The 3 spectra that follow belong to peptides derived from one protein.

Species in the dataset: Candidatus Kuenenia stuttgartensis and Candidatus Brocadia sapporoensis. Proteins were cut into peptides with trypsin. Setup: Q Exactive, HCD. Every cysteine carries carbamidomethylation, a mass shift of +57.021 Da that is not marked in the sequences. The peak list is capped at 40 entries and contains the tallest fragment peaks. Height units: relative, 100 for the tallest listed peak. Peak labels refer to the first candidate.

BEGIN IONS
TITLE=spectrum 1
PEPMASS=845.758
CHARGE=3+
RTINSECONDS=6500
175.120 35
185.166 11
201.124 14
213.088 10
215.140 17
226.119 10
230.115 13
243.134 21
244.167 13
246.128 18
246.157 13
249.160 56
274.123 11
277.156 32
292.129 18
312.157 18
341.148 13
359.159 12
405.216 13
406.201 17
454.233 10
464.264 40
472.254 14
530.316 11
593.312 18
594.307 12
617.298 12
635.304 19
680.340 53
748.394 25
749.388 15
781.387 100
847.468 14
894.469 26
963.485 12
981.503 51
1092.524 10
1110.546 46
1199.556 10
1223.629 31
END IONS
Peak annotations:
| m/z | ion |
|---|---|
| 781.387 | y7 |
| 249.160 | a2 |
| 680.340 | y6 |
| 981.503 | y9 |
| 1110.546 | y10 |
| 464.264 | y4 |
| 175.120 | y1 |
| 277.156 | b2 |
| 1223.629 | y11 |
| 894.469 | y8 |
| 748.394 | b6 |
| 243.134 | IE internal |
| 635.304 | b5 |
| 593.312 | y5 |
| 246.128 | CI-CO internal |
| 292.129 | YQ internal |
| 215.140 | LT internal |
| 406.201 | b3 |
| 201.124 | SL internal |
| 246.157 | y2 |
| 230.115 | TQ internal |
| 341.148 | ETQ-H2O internal |
| 405.216 | QIY internal |
| 617.298 | b5-H2O |
| 359.159 | ETQ internal |
| 963.485 | y9-H2O |
| 274.123 | CI internal |
| 1092.524 | y10-H2O |
| 1199.556 | b9 |
Best match: YIETQIYQCILESLTSEFAAR
Assignment confidence: almost certain

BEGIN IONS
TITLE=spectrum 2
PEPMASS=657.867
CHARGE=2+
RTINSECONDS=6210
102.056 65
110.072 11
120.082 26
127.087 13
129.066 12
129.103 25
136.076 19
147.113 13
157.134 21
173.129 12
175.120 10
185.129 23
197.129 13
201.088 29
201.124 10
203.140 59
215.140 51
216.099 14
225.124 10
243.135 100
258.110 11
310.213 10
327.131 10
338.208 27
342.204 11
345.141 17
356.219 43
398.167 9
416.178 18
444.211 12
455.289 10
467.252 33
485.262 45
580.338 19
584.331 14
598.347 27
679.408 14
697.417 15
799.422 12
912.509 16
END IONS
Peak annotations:
| m/z | ion |
|---|---|
| 243.135 | b2 |
| 102.056 | a1 |
| 203.140 | y2 |
| 215.140 | a2 |
| 485.262 | b4 |
| 356.219 | b3 |
| 467.252 | b4-H2O |
| 201.088 | AE internal |
| 598.347 | b5 |
| 338.208 | b3-H2O |
| 185.129 | y2-H2O |
| 580.338 | b5-H2O |
| 345.141 | SGAE internal |
| 912.509 | b9 |
| 697.417 | b6 |
| 216.099 | SGA internal |
| 679.408 | b6-H2O |
| 129.066 | GA internal |
| 258.110 | GAE internal |
| 342.204 | EIV internal |
| 225.124 | b2-H2O |
| 455.289 | LEIV internal |
Best match: ELLEIVSGAEALA
Assignment confidence: almost certain

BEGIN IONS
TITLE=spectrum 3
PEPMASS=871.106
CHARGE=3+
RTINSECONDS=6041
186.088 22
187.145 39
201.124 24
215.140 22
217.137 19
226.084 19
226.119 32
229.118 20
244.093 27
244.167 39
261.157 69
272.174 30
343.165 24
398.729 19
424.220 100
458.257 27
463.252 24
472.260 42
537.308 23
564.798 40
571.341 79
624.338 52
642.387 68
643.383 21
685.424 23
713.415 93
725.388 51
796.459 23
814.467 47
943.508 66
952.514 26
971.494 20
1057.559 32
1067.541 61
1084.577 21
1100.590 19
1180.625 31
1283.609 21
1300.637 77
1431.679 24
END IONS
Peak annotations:
| m/z | ion |
|---|---|
| 424.220 | y3 |
| 713.415 | b7 |
| 571.341 | b5 |
| 1300.637 | b13 |
| 261.157 | y2 |
| 943.508 | b9 |
| 1067.541 | y9 |
| 624.338 | y5 |
| 725.388 | y6 |
| 814.467 | b8 |
| 472.260 | b9++ |
| 564.798 | b11++ |
| 187.145 | LT-CO internal |
| 1057.559 | b10 |
| 1180.625 | y10 |
| 244.093 | EN internal |
| 458.257 | b4 |
| 952.514 | y8 |
| 201.124 | SI internal |
| 1431.679 | b14 |
| 343.165 | IDN internal |
| 463.252 | b9-H2O++ |
| 796.459 | b8-H2O |
| 537.308 | y4 |
| 685.424 | a7 |
| 186.088 | NA internal |
| 215.140 | LT internal |
| 1283.609 | b13-NH3 |
| 229.118 | ID internal |
| 226.084 | EN-H2O internal |
| 398.729 | b8-H2O++ |
Best match: RVAMIAATENAGDMIDNLTSIYNK
Assignment confidence: almost certain

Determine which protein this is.
ATP synthase gamma chain (atpG, A0A6G7GQ44, Kuenenia stuttgartiensis).

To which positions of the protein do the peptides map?
YIETQIYQCILESLTSEFAAR (225-245), RVAMIAATENAGDMIDNLTSIYNK (246-269), ELLEIVSGAEALA (278-290).

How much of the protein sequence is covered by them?
The covered part amounts to 58 of 290 residues (20%).